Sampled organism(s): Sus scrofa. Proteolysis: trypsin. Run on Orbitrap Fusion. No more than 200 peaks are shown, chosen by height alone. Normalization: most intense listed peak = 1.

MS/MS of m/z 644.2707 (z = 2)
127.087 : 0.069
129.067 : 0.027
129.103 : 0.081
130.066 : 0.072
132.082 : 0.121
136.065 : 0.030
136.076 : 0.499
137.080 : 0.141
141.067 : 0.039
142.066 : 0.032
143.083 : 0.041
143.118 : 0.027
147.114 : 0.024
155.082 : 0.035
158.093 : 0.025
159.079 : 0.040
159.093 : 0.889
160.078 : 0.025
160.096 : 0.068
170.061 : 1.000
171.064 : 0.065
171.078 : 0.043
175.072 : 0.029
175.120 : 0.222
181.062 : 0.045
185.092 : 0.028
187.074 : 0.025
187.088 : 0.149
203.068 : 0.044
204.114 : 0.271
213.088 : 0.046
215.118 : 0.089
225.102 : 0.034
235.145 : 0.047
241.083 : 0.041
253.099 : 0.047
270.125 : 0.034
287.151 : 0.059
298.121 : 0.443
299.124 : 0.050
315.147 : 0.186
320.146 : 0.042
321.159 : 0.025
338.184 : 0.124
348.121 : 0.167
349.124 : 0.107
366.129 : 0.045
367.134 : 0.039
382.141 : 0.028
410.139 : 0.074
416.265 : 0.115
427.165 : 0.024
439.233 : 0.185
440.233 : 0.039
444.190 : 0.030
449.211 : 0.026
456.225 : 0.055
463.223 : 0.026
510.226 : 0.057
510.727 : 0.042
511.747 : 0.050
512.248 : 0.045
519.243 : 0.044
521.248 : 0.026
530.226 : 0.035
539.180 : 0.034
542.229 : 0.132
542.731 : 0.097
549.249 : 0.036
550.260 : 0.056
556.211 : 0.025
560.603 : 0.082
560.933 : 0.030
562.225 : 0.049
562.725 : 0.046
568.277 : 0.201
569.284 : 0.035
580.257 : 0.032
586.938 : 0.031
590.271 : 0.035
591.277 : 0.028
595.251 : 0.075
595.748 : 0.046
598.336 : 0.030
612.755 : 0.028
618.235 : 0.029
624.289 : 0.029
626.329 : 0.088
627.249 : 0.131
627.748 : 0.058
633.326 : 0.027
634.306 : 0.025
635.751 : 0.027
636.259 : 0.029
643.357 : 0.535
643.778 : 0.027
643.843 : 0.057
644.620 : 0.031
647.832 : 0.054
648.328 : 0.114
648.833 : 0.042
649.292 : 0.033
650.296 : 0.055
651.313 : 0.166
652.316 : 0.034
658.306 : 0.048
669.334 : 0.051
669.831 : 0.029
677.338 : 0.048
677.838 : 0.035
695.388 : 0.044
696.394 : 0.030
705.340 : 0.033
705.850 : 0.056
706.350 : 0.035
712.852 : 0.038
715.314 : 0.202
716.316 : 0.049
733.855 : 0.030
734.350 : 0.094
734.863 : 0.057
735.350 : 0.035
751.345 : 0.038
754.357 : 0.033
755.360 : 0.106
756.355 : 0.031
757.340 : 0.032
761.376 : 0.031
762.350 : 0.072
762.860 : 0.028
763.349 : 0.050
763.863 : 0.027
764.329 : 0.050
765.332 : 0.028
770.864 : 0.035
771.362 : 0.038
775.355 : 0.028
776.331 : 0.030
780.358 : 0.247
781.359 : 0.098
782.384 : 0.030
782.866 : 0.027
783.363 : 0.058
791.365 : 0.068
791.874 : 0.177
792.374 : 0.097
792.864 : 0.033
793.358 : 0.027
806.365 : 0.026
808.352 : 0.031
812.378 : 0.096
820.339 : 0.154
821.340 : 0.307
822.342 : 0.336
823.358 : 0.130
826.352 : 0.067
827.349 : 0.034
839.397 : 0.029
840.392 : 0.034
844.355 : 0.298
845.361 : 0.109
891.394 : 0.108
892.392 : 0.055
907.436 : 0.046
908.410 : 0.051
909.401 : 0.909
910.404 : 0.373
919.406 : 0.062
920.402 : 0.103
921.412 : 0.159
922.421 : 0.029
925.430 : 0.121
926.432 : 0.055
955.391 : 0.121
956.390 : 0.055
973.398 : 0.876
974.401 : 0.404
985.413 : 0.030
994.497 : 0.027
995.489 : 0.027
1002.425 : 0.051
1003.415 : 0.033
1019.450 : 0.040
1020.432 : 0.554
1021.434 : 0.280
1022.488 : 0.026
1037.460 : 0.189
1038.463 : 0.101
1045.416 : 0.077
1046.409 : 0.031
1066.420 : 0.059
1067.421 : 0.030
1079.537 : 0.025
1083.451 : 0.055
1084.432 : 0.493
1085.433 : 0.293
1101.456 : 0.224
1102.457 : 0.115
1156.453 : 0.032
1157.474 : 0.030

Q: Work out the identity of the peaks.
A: 175.12 -> y1; 338.18 -> y2; 439.23 -> y3; 568.28 -> y4; 715.31 -> y5; 844.36 -> y6; 973.40 -> y7; 1101.46 -> y8; 315.15 -> b2; 444.19 -> b3; 158.09 -> y1-NH3; 321.16 -> y2-NH3; 550.26 -> y4-H2O; 651.31 -> y5-CH4SO; 780.36 -> y6-CH4SO; 826.35 -> y6-H2O; 909.40 -> y7-CH4SO; 955.39 -> y7-H2O; 1037.46 -> y8-CH4SO; 1083.45 -> y8-H2O; 1084.43 -> y8-NH3; 542.23 -> y8-H2O^2+; 298.12 -> b2-NH3; 427.17 -> b3-NH3; 556.21 -> b4-NH3; 287.15 -> a2; 136.08 -> immonium Y; 159.09 -> immonium W; 137.08 -> immonium Y M+1; 160.10 -> immonium W M+1; 299.12 -> b2-NH3 M+1; 440.23 -> y3 M+1; 542.73 -> y8-H2O^2+ M+1; 569.28 -> y4 M+1; 652.32 -> y5-CH4SO M+1; 716.32 -> y5 M+1; 781.36 -> y6-CH4SO M+1; 827.35 -> y6-H2O M+1; 845.36 -> y6 M+1; 910.40 -> y7-CH4SO M+1; 956.39 -> y7-H2O M+1; 974.40 -> y7 M+1; 1038.46 -> y8-CH4SO M+1; 1085.43 -> y8-NH3 M+1; 1102.46 -> y8 M+1

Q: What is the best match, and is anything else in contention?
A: WQEEM[+15.9949]ETYR
Posterior probability: 0.99